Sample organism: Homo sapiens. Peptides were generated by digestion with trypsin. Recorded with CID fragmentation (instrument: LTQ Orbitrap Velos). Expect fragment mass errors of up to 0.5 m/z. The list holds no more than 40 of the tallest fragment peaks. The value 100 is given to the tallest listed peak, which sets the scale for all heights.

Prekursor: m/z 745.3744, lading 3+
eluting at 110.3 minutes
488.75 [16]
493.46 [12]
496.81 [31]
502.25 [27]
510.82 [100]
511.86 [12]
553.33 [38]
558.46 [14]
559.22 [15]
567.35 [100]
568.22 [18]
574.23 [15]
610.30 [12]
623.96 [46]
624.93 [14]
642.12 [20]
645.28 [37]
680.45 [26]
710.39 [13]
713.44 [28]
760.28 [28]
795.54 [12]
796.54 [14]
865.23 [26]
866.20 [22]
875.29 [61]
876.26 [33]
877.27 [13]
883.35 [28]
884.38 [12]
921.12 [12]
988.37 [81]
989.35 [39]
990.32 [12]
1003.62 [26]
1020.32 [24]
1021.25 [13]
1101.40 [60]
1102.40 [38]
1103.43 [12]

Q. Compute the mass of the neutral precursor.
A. The calculation (m/z − 1.00728) × 3 returns 2233.101 Da.

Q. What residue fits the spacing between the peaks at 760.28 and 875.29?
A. Gap: 115.01 | Match: aspartate (D) | Residue mass: 115.03

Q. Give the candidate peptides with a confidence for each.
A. {"NNFEHIQHIIIDDAQNFR(+10)": 0.99}

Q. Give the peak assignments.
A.
m/z 510.82: b8++
m/z 567.35: b9++
m/z 574.23: y4+
m/z 623.96: b10++
m/z 642.12: b5+
m/z 645.28: y5+
m/z 680.45: b11++
m/z 760.28: y6+
m/z 795.54: b13++
m/z 865.23: y14++ or b7-H2O+
m/z 875.29: y7+
m/z 876.26: y7+ isotope
m/z 883.35: b7+
m/z 884.38: b7+ isotope
m/z 988.37: y8+
m/z 989.35: y8+ isotope
m/z 1003.62: y16++
m/z 1020.32: b8+
m/z 1021.25: b8+ isotope
m/z 1101.40: y9+
m/z 1102.40: y9+ isotope

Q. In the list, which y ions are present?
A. y4, y5, y6, y7, y8, y9 and y16.